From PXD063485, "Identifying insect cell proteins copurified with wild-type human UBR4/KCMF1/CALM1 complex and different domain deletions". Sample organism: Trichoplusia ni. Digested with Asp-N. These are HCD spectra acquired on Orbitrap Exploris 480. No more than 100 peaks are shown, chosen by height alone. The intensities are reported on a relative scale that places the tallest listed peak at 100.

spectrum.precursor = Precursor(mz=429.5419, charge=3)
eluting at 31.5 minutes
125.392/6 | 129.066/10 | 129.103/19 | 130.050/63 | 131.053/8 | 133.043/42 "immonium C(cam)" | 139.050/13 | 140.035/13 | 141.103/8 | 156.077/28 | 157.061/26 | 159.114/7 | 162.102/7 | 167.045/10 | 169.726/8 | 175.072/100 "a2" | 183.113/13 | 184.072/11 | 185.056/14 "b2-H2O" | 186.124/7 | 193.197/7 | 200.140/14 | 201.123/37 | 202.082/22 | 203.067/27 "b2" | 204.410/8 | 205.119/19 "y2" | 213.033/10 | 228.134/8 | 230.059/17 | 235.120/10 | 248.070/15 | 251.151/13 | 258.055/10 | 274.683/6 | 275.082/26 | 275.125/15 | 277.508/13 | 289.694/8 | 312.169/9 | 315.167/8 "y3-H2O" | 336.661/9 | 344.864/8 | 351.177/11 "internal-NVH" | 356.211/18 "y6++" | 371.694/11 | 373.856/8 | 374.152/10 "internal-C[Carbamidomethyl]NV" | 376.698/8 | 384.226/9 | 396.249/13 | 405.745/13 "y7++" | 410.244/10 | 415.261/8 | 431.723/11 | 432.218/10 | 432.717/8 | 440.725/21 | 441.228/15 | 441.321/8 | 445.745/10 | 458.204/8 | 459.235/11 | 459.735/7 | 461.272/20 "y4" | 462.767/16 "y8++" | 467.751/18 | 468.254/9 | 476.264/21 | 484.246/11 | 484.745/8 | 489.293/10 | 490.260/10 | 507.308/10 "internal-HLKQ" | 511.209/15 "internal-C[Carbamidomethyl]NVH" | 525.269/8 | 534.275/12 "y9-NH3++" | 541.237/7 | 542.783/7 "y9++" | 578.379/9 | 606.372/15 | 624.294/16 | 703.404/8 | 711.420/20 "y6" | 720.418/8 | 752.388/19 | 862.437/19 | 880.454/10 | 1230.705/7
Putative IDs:
1. DSC[Carbamidomethyl]NVHLKQVS (prob. 99%)
Molecular formula: C52H87N17O19S; Mass error: -3.6 ppm; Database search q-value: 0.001; From protein: Conserved oligomeric Golgi complex subunit 2 (LOC113498660, A0A7E5W2Q7); Location: 533-543; Organism: Trichoplusia ni